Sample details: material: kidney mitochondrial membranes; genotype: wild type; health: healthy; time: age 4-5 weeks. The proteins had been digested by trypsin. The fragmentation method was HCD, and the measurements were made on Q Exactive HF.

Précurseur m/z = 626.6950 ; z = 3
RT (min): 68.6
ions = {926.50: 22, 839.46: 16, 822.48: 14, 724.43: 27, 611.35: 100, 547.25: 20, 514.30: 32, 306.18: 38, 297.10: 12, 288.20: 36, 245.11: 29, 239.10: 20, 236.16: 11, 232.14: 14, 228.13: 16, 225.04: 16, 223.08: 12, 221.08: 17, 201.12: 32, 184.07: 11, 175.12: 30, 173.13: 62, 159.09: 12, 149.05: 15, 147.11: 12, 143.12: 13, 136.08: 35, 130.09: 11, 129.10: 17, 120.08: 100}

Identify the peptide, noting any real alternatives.
  TVLNLQGIISDLPPELR 99%

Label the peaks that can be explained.
y1 (175.12); y2 (288.20); y4 (514.30); y5 (611.35); y5 2+ (306.18); y6 (724.43); y7 (839.46); y8 (926.50); b2 (201.12); a2 (173.13); LN internal (228.13)